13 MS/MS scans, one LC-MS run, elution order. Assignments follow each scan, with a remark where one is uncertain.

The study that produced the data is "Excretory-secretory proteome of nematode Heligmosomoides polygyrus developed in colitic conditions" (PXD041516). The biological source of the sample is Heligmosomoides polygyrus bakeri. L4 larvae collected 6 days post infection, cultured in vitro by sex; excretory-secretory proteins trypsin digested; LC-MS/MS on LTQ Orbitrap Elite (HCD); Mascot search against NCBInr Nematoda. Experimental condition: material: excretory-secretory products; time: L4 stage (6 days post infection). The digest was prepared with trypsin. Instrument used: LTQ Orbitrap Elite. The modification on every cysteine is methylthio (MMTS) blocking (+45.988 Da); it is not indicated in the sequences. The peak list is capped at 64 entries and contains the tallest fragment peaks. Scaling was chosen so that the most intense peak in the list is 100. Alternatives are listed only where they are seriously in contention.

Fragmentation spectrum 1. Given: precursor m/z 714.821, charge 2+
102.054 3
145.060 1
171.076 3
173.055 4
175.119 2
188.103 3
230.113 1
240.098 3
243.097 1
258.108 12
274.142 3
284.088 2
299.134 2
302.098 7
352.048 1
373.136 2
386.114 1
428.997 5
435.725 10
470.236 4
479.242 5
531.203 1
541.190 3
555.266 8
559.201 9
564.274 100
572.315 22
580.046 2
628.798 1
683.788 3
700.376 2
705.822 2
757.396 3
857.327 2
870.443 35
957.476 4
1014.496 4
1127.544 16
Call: DGEP(ox)GSP(ox)GQP(ox)GQVR [medium, 75%]
What each peak is:
102.054 3 Imm-E
145.060 1 a2
171.076 3 int(P(ox)G)
173.055 4 b2
175.119 2 y1
188.103 3 n/a
230.113 1 n/a
240.098 3 int(P(ox)GS-H2O)
243.097 1 int(EP(ox))
258.108 12 int(P(ox)GS)
274.142 3 n/a
284.088 2 b3-H2O
299.134 2 int(P(ox)GQ)
302.098 7 b3
352.048 1 n/a
373.136 2 n/a
386.114 1 n/a
428.997 5 n/a
435.725 10 y8(2+)
470.236 4 y9-H2O(2+)
479.242 5 y9(2+)
531.203 1 a6
541.190 3 b6-H2O
555.266 8 y11-H2O(2+)
559.201 9 b6
564.274 100 y11(2+)
572.315 22 y5
580.046 2 n/a
628.798 1 y12(2+)
683.788 3 n/a
700.376 2 y6
705.822 2 prec-H2O(2+)
757.396 3 y7
857.327 2 b9
870.443 35 y8
957.476 4 y9
1014.496 4 y10
1127.544 16 y11

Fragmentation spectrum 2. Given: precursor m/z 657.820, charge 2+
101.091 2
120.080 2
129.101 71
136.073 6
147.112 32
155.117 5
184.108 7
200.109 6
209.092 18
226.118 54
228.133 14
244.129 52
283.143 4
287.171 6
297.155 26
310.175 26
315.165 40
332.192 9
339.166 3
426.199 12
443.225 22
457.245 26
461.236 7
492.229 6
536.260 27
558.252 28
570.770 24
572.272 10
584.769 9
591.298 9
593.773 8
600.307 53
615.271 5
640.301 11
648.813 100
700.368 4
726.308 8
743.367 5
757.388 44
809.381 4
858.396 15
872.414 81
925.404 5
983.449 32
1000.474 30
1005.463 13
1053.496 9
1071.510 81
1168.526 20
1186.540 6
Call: DKAQN(deam)GKDFYK [high, 99%]
Backbone bonds with an ion: 10 of 10
Protein's organism: Heligmosomoides polygyrus
What each peak is:
101.091 2 n/a
120.080 2 Imm-F
129.101 71 y1-H2O
136.073 6 n/a
147.112 32 y1
155.117 5 n/a
184.108 7 n/a
200.109 6 n/a
209.092 18 n/a
226.118 54 b2-H2O
228.133 14 n/a
244.129 52 b2
283.143 4 n/a
287.171 6 a3
297.155 26 b3-H2O
310.175 26 y2
315.165 40 b3
332.192 9 n/a
339.166 3 n/a
426.199 12 b4-NH3
443.225 22 b4
457.245 26 y3
461.236 7 n/a
492.229 6 y8-NH3(2+)
536.260 27 y9(2+)
558.252 28 b5
570.770 24 n/a
572.272 10 y4
584.769 9 b10(2+)
591.298 9 y10-H2O(2+)
593.773 8 n/a
600.307 53 y10(2+)
615.271 5 b6
640.301 11 n/a
648.813 100 prec-H2O(2+)
700.368 4 y5
726.308 8 n/a
743.367 5 b7
757.388 44 y6
809.381 4 n/a
858.396 15 b8
872.414 81 y7
925.404 5 n/a
983.449 32 y8-NH3
1000.474 30 y8
1005.463 13 b9
1053.496 9 y9-H2O
1071.510 81 y9
1168.526 20 b10
1186.540 6 n/a

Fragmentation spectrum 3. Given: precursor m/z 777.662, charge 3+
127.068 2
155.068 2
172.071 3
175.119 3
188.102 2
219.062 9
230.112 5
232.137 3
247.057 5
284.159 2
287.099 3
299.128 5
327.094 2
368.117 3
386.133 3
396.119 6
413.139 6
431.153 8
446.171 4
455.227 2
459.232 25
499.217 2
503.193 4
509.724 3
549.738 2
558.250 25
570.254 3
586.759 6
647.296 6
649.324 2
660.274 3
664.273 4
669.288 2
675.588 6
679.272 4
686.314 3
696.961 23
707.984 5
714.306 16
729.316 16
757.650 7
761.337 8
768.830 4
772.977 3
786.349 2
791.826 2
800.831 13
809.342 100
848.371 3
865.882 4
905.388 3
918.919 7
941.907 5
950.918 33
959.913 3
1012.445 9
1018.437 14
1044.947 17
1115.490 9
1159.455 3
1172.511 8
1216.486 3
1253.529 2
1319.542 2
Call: GNDGSP(ox)GLP(ox)GQM(ox)GPP(ox)GSNGMP(ox)GNR [medium, 75%]
What each peak is:
127.068 2 n/a
155.068 2 n/a
172.071 3 b2
175.119 3 y1
188.102 2 n/a
219.062 9 n/a
230.112 5 n/a
232.137 3 n/a
247.057 5 n/a
284.159 2 int(P(ox)GL)
287.099 3 b3
299.128 5 n/a
327.094 2 b4-NH3
368.117 3 n/a
386.133 3 n/a
396.119 6 n/a
413.139 6 b5-H2O
431.153 8 b5
446.171 4 int(P(ox)GQM(ox))
455.227 2 n/a
459.232 25 y4
499.217 2 n/a
503.193 4 int(P(ox)GQM(ox)G)
509.724 3 y10(2+)
549.738 2 y11-NH3(2+)
558.250 25 y11(2+)
570.254 3 n/a
586.759 6 y12(2+)
647.296 6 y6
649.324 2 n/a
660.274 3 y13(2+)
664.273 4 n/a
669.288 2 n/a
675.588 6 n/a
679.272 4 n/a
686.314 3 a8
696.961 23 n/a
707.984 5 n/a
714.306 16 b8
729.316 16 n/a
757.650 7 n/a
761.337 8 y7
768.830 4 n/a
772.977 3 n/a
786.349 2 n/a
791.826 2 n/a
800.831 13 y16-NH3(2+)
809.342 100 y16(2+)
848.371 3 y8
865.882 4 y17(2+)
905.388 3 y9
918.919 7 y19-CH4SO(2+)
941.907 5 y19-H2O(2+)
950.918 33 y19(2+)
959.913 3 n/a
1012.445 9 n/a
1018.437 14 y10
1044.947 17 n/a
1115.490 9 y11
1159.455 3 n/a
1172.511 8 y12
1216.486 3 b13
1253.529 2 n/a
1319.542 2 y13

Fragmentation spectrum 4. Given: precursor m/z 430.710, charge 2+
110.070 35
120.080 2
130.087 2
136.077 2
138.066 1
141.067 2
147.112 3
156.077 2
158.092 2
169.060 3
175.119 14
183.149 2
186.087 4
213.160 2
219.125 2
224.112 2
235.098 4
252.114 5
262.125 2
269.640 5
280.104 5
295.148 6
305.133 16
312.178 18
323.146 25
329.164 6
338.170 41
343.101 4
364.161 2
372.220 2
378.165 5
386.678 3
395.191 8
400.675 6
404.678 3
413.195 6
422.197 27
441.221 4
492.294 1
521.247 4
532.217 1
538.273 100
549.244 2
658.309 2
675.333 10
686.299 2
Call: ANHPEHR [high, 99%]
Backbone bonds with an ion: 6 of 6
Protein's organism: Heligmosomoides polygyrus
What each peak is:
110.070 35 Imm-H
120.080 2 n/a
130.087 2 n/a
136.077 2 n/a
138.066 1 n/a
141.067 2 n/a
147.112 3 n/a
156.077 2 n/a
158.092 2 a2
169.060 3 b2-NH3
175.119 14 y1
183.149 2 n/a
186.087 4 b2
213.160 2 n/a
219.125 2 n/a
224.112 2 n/a
235.098 4 n/a
252.114 5 n/a
262.125 2 n/a
269.640 5 y4(2+)
280.104 5 n/a
295.148 6 a3
305.133 16 b3-H2O
312.178 18 y2
323.146 25 b3
329.164 6 y5-H2O(2+)
338.170 41 y5(2+)
343.101 4 n/a
364.161 2 int(HPE)
372.220 2 n/a
378.165 5 n/a
386.678 3 y6-NH3(2+)
395.191 8 y6(2+)
400.675 6 n/a
404.678 3 n/a
413.195 6 n/a
422.197 27 prec-NH3(2+)
441.221 4 y3
492.294 1 n/a
521.247 4 y4-NH3
532.217 1 b5-NH3
538.273 100 y4
549.244 2 b5
658.309 2 y5-NH3
675.333 10 y5
686.299 2 b6

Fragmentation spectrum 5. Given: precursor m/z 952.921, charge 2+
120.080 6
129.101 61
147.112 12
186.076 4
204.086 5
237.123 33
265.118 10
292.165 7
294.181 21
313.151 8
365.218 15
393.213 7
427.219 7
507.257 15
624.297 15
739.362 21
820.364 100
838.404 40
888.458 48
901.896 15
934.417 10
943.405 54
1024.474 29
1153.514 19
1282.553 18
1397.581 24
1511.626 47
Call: TYKNDEEWTENEAFK with an M+1 precursor [high, 99%]
Backbone bonds with an ion: 10 of 14
Protein's organism: Heligmosomoides polygyrus
What each peak is:
120.080 6 Imm-F
129.101 61 y1-H2O
147.112 12 y1
186.076 4 n/a
204.086 5 n/a
237.123 33 a2
265.118 10 b2
292.165 7 int(YK)
294.181 21 y2
313.151 8 n/a
365.218 15 y3
393.213 7 b3
427.219 7 n/a
507.257 15 b4
624.297 15 n/a
739.362 21 n/a
820.364 100 y13(2+)
838.404 40 n/a
888.458 48 n/a
901.896 15 y14(2+)
934.417 10 n/a
943.405 54 prec-H2O(2+)
1024.474 29 y8
1153.514 19 y9
1282.553 18 y10
1397.581 24 y11
1511.626 47 y12

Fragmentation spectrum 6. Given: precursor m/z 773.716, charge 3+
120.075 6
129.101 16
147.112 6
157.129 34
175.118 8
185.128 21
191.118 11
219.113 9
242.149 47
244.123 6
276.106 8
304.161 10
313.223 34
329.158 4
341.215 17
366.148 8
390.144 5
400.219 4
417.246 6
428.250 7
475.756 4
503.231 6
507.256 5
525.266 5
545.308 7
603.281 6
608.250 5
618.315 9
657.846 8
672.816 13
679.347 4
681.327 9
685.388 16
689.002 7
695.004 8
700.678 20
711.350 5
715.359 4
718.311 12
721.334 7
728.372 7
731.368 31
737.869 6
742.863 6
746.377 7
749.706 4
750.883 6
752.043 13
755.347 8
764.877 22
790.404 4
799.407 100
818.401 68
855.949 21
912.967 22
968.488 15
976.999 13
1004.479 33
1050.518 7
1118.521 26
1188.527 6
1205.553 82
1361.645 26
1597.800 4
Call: AFM(ox)QNLPADGDLTKDPEALQK with an M+1 precursor [high, 99%]
Backbone bonds with an ion: 11 of 20
Protein's organism: Heligmosomoides polygyrus
What each peak is:
120.075 6 n/a
129.101 16 y1-H2O
147.112 6 y1
157.129 34 n/a
175.118 8 n/a
185.128 21 n/a
191.118 11 a2
219.113 9 b2
242.149 47 n/a
244.123 6 n/a
276.106 8 n/a
304.161 10 n/a
313.223 34 n/a
329.158 4 n/a
341.215 17 n/a
366.148 8 b3
390.144 5 int(M(ox)QN)
400.219 4 n/a
417.246 6 n/a
428.250 7 n/a
475.756 4 n/a
503.231 6 int(M(ox)QNL)
507.256 5 n/a
525.266 5 n/a
545.308 7 n/a
603.281 6 n/a
608.250 5 b5
618.315 9 n/a
657.846 8 y12(2+)
672.816 13 n/a
679.347 4 n/a
681.327 9 n/a
685.388 16 y6
689.002 7 n/a
695.004 8 n/a
700.678 20 y19(3+)
711.350 5 n/a
715.359 4 y13(2+)
718.311 12 n/a
721.334 7 b6
728.372 7 n/a
731.368 31 n/a
737.869 6 n/a
742.863 6 n/a
746.377 7 n/a
749.706 4 y20(3+)
750.883 6 y14(2+)
752.043 13 n/a
755.347 8 n/a
764.877 22 n/a
790.404 4 y15-H2O(2+)
799.407 100 y15(2+)
818.401 68 n/a
855.949 21 y16(2+)
912.967 22 y17(2+)
968.488 15 y18-NH3(2+)
976.999 13 y18(2+)
1004.479 33 n/a
1050.518 7 y19(2+)
1118.521 26 n/a
1188.527 6 n/a
1205.553 82 n/a
1361.645 26 n/a
1597.800 4 y15

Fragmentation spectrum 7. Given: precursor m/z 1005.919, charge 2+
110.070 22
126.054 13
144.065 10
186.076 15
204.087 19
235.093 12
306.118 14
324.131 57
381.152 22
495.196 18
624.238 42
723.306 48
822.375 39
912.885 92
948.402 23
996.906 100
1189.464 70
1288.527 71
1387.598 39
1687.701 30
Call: DAHGNEVVTAYNQ(deam)ASECR [low, 45%] / DAHGNEVVTAYN(deam)QASECR [very low, 30%]
What each peak is under the best match:
110.070 22 Imm-H
126.054 13 n/a
144.065 10 n/a
186.076 15 n/a
204.087 19 n/a
235.093 12 n/a
306.118 14 b3-H2O
324.131 57 b3
381.152 22 b4
495.196 18 b5
624.238 42 b6
723.306 48 b7
822.375 39 b8
912.885 92 y16(2+)
948.402 23 y17(2+)
996.906 100 prec-H2O(2+)
1189.464 70 y10
1288.527 71 y11
1387.598 39 y12
1687.701 30 n/a

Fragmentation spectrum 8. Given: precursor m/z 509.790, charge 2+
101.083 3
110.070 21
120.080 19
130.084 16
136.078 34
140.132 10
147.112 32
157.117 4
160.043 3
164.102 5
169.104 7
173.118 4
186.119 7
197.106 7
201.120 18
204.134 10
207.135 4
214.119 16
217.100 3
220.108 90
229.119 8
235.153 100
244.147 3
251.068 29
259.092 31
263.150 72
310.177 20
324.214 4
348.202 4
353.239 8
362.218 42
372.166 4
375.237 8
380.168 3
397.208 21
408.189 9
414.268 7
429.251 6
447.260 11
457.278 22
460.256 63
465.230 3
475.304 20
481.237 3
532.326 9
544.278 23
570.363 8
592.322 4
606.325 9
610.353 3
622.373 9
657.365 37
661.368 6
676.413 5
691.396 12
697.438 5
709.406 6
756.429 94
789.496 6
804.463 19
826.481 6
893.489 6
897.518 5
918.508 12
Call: (+26)-VHVIFSYK [fairly high, 85%]
Backbone bonds with an ion: 7 of 7
Protein's organism: Heligmosomoides polygyrus
What each peak is:
101.083 3 n/a
110.070 21 Imm-H
120.080 19 Imm-F
130.084 16 y1-NH3
136.078 34 Imm-Y
140.132 10 n/a
147.112 32 y1
157.117 4 n/a
160.043 3 n/a
164.102 5 n/a
169.104 7 n/a
173.118 4 n/a
186.119 7 n/a
197.106 7 n/a
201.120 18 n/a
204.134 10 n/a
207.135 4 n/a
214.119 16 n/a
217.100 3 n/a
220.108 90 n/a
229.119 8 n/a
235.153 100 a2
244.147 3 n/a
251.068 29 n/a
259.092 31 n/a
263.150 72 b2
310.177 20 y2
324.214 4 n/a
348.202 4 n/a
353.239 8 n/a
362.218 42 b3
372.166 4 n/a
375.237 8 n/a
380.168 3 n/a
397.208 21 y3
408.189 9 n/a
414.268 7 n/a
429.251 6 n/a
447.260 11 int(VIFS)
457.278 22 n/a
460.256 63 n/a
465.230 3 n/a
475.304 20 b4
481.237 3 n/a
532.326 9 n/a
544.278 23 y4
570.363 8 n/a
592.322 4 n/a
606.325 9 n/a
610.353 3 n/a
622.373 9 b5
657.365 37 y5
661.368 6 n/a
676.413 5 n/a
691.396 12 b6-H2O
697.438 5 n/a
709.406 6 b6
756.429 94 y6
789.496 6 n/a
804.463 19 n/a
826.481 6 n/a
893.489 6 y7
897.518 5 n/a
918.508 12 n/a

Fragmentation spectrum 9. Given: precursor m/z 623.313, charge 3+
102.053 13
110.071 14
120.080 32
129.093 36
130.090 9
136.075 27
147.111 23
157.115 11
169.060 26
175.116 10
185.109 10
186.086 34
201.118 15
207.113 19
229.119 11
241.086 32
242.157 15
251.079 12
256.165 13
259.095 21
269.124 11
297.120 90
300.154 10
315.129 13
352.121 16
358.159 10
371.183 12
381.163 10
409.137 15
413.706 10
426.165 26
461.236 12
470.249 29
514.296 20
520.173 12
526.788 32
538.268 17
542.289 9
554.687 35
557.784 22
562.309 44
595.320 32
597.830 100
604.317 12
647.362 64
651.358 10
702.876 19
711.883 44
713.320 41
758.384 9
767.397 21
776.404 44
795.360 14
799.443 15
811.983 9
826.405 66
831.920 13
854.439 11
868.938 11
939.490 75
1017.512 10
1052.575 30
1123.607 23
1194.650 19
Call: EGQEEVAAILLDHNAEK with an M+2 precursor [high, 99%]
Backbone bonds with an ion: 12 of 16
Protein's organism: Heligmosomoides polygyrus
What each peak is:
102.053 13 n/a
110.071 14 Imm-H
120.080 32 n/a
129.093 36 n/a
130.090 9 n/a
136.075 27 n/a
147.111 23 y1
157.115 11 n/a
169.060 26 b2-H2O
175.116 10 n/a
185.109 10 n/a
186.086 34 int(GQ)
201.118 15 n/a
207.113 19 n/a
229.119 11 int(EV)
241.086 32 n/a
242.157 15 n/a
251.079 12 n/a
256.165 13 int(AAI)
259.095 21 int(EE)
269.124 11 n/a
297.120 90 b3-H2O
300.154 10 int(EVA)
315.129 13 b3
352.121 16 n/a
358.159 10 int(EEV)
371.183 12 n/a
381.163 10 n/a
409.137 15 n/a
413.706 10 y7(2+)
426.165 26 b4-H2O
461.236 12 y4
470.249 29 y8(2+)
514.296 20 n/a
520.173 12 n/a
526.788 32 y9(2+)
538.268 17 n/a
542.289 9 n/a
554.687 35 n/a
557.784 22 n/a
562.309 44 y10(2+)
595.320 32 n/a
597.830 100 y11(2+)
604.317 12 n/a
647.362 64 y12(2+)
651.358 10 n/a
702.876 19 y13-H2O(2+)
711.883 44 y13(2+)
713.320 41 y6
758.384 9 n/a
767.397 21 y14-H2O(2+)
776.404 44 y14(2+)
795.360 14 n/a
799.443 15 n/a
811.983 9 n/a
826.405 66 y7
831.920 13 y15-NH3(2+)
854.439 11 n/a
868.938 11 y16(2+)
939.490 75 y8
1017.512 10 n/a
1052.575 30 y9
1123.607 23 y10
1194.650 19 y11

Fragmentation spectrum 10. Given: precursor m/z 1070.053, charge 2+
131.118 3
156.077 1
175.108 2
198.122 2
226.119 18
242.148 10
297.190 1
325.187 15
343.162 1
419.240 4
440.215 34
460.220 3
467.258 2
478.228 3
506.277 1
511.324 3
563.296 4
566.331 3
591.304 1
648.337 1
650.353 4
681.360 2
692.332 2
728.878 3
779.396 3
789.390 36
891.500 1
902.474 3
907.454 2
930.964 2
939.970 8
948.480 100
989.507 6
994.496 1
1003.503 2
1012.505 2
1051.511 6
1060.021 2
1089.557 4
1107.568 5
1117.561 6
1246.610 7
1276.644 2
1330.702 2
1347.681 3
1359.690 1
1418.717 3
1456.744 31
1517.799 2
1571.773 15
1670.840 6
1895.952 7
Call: LQPQVDPIEQSIPEGSPFR with an M+2 precursor [high, 99%]
Backbone bonds with an ion: 15 of 18
Protein's organism: Heligmosomoides polygyrus
What each peak is:
131.118 3 n/a
156.077 1 n/a
175.108 2 n/a
198.122 2 int(QP-CO)
226.119 18 int(QP)
242.148 10 b2
297.190 1 n/a
325.187 15 int(PQV)
343.162 1 int(QVD)
419.240 4 y3
440.215 34 int(PQVD)
460.220 3 n/a
467.258 2 b4
478.228 3 n/a
506.277 1 y4
511.324 3 n/a
563.296 4 y5
566.331 3 b5
591.304 1 n/a
648.337 1 n/a
650.353 4 int(PQVDPI)
681.360 2 b6
692.332 2 y6
728.878 3 y13(2+)
779.396 3 n/a
789.390 36 y7
891.500 1 b8
902.474 3 y8
907.454 2 n/a
930.964 2 n/a
939.970 8 y17-NH3(2+)
948.480 100 y17(2+)
989.507 6 y9
994.496 1 n/a
1003.503 2 b9-NH3
1012.505 2 y18(2+)
1051.511 6 n/a
1060.021 2 n/a
1089.557 4 n/a
1107.568 5 n/a
1117.561 6 y10
1246.610 7 y11
1276.644 2 n/a
1330.702 2 b12-H2O
1347.681 3 n/a
1359.690 1 y12
1418.717 3 n/a
1456.744 31 y13
1517.799 2 n/a
1571.773 15 y14
1670.840 6 y15
1895.952 7 y17

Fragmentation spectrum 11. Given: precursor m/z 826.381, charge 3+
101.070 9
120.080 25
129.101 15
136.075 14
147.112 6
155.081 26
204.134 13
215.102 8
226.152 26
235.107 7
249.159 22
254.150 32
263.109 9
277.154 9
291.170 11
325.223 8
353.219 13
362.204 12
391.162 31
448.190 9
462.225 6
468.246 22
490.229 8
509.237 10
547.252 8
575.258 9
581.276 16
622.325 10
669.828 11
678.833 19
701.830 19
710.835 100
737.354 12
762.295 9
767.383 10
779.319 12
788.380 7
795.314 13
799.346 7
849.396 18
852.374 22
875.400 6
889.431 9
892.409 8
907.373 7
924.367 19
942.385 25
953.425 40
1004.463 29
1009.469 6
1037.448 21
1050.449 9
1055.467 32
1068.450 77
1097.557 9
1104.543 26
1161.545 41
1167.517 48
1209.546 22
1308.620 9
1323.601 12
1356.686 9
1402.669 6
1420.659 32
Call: LYDSDNSFLPGVVDTDDLM(ox)ASGK with an M+2 precursor [high, 99%]
Backbone bonds with an ion: 17 of 22
Protein's organism: Heligmosomoides polygyrus
What each peak is:
101.070 9 n/a
120.080 25 Imm-F
129.101 15 y1-H2O
136.075 14 Imm-Y
147.112 6 y1
155.081 26 int(PG)
204.134 13 y2
215.102 8 int(VD)
226.152 26 n/a
235.107 7 int(SF)
249.159 22 a2
254.150 32 int(PGV)
263.109 9 n/a
277.154 9 b2
291.170 11 y3
325.223 8 n/a
353.219 13 int(PGVV)
362.204 12 y4
391.162 31 n/a
448.190 9 n/a
462.225 6 n/a
468.246 22 int(PGVVD)
490.229 8 n/a
509.237 10 y5
547.252 8 n/a
575.258 9 y11-H2O(2+)
581.276 16 n/a
622.325 10 y6
669.828 11 n/a
678.833 19 y14-CH4SO(2+)
701.830 19 y14-H2O(2+)
710.835 100 y14(2+)
737.354 12 y7
762.295 9 n/a
767.383 10 y15(2+)
779.319 12 n/a
788.380 7 y8-CH4SO
795.314 13 b7
799.346 7 n/a
849.396 18 n/a
852.374 22 y8
875.400 6 n/a
889.431 9 y9-CH4SO
892.409 8 n/a
907.373 7 n/a
924.367 19 b8-H2O
942.385 25 b8
953.425 40 y9
1004.463 29 n/a
1009.469 6 n/a
1037.448 21 b9-H2O
1050.449 9 y10-H2O
1055.467 32 b9
1068.450 77 y10
1097.557 9 n/a
1104.543 26 n/a
1161.545 41 n/a
1167.517 48 y11
1209.546 22 b11
1308.620 9 b12
1323.601 12 y13
1356.686 9 n/a
1402.669 6 n/a
1420.659 32 y14

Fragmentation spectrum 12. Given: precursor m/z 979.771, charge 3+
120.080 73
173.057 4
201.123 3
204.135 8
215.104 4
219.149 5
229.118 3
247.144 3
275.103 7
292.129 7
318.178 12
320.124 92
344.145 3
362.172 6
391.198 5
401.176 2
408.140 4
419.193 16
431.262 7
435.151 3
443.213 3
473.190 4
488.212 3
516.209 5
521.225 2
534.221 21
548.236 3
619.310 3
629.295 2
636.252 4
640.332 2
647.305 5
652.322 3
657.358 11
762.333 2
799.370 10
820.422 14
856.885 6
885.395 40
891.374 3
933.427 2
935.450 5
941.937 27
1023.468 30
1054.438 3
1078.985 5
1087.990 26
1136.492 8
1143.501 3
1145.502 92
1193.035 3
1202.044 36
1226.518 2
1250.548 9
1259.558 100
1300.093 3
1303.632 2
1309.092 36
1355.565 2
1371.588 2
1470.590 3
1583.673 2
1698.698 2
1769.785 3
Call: DGFVDIDEYIGDMYRPDDYPELNGK with an M+1 precursor [high, 99%]
Backbone bonds with an ion: 18 of 24
Protein's organism: Heligmosomoides polygyrus
What each peak is:
120.080 73 Imm-F
173.057 4 b2
201.123 3 int(DI-CO)
204.135 8 y2
215.104 4 int(VD)
219.149 5 int(FV-CO)
229.118 3 int(DI)
247.144 3 int(FV)
275.103 7 n/a
292.129 7 a3
318.178 12 y3
320.124 92 b3
344.145 3 int(DID)
362.172 6 int(FVD)
391.198 5 a4
401.176 2 n/a
408.140 4 int(DEY)
419.193 16 b4
431.262 7 y4
435.151 3 n/a
443.213 3 int(VDID)
473.190 4 int(DIDE)
488.212 3 n/a
516.209 5 b5-H2O
521.225 2 int(IDEY)
534.221 21 b5
548.236 3 n/a
619.310 3 a6
629.295 2 b6-H2O
636.252 4 n/a
640.332 2 y6-NH3
647.305 5 b6
652.322 3 y11(2+)
657.358 11 y6
762.333 2 b7
799.370 10 y13(2+)
820.422 14 y7
856.885 6 y14(2+)
885.395 40 y15(2+)
891.374 3 b8
933.427 2 y16-NH3(2+)
935.450 5 y8
941.937 27 y16(2+)
1023.468 30 y17(2+)
1054.438 3 b9
1078.985 5 y18-H2O(2+)
1087.990 26 y18(2+)
1136.492 8 y19-H2O(2+)
1143.501 3 n/a
1145.502 92 y19(2+)
1193.035 3 y20-H2O(2+)
1202.044 36 y20(2+)
1226.518 2 n/a
1250.548 9 y21-H2O(2+)
1259.558 100 y21(2+)
1300.093 3 y22-H2O(2+)
1303.632 2 y11
1309.092 36 y22(2+)
1355.565 2 n/a
1371.588 2 n/a
1470.590 3 n/a
1583.673 2 n/a
1698.698 2 n/a
1769.785 3 y15

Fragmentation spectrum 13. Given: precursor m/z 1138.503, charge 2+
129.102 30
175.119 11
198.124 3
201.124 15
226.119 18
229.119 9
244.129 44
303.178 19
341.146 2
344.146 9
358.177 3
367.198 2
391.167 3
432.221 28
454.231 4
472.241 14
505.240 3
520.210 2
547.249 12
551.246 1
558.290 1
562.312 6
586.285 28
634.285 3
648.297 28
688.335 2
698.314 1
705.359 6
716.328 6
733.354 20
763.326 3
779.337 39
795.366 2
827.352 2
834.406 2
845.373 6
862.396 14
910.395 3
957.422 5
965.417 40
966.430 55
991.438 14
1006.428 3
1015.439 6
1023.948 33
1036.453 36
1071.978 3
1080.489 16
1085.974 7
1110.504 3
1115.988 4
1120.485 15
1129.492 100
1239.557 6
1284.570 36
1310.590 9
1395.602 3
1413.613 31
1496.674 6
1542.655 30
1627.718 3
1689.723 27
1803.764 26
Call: DIDKNFEEFTAWMTDEQR with an M+1 precursor [high, 99%]
Backbone bonds with an ion: 16 of 17
Protein's organism: Heligmosomoides polygyrus
What each peak is:
129.102 30 n/a
175.119 11 y1
198.124 3 n/a
201.124 15 a2
226.119 18 n/a
229.119 9 b2
244.129 44 int(DK)
303.178 19 y2
341.146 2 n/a
344.146 9 b3
358.177 3 n/a
367.198 2 n/a
391.167 3 n/a
432.221 28 y3
454.231 4 b4-H2O
472.241 14 b4
505.240 3 int(DKNF)
520.210 2 n/a
547.249 12 y4
551.246 1 n/a
558.290 1 a5
562.312 6 n/a
586.285 28 b5
634.285 3 n/a
648.297 28 y5
688.335 2 n/a
698.314 1 n/a
705.359 6 a6
716.328 6 b6-NH3
733.354 20 b6
763.326 3 y12-NH3(2+)
779.337 39 y6
795.366 2 n/a
827.352 2 n/a
834.406 2 a7
845.373 6 y13(2+)
862.396 14 b7
910.395 3 n/a
957.422 5 y15-H2O(2+)
965.417 40 y7
966.430 55 y15(2+)
991.438 14 b8
1006.428 3 n/a
1015.439 6 y16-NH3(2+)
1023.948 33 y16(2+)
1036.453 36 y8
1071.978 3 y17-NH3(2+)
1080.489 16 y17(2+)
1085.974 7 n/a
1110.504 3 n/a
1115.988 4 n/a
1120.485 15 n/a
1129.492 100 prec-NH3(2+)
1239.557 6 b10
1284.570 36 y10
1310.590 9 b11
1395.602 3 y11-H2O
1413.613 31 y11
1496.674 6 b12
1542.655 30 y12
1627.718 3 b13
1689.723 27 y13
1803.764 26 y14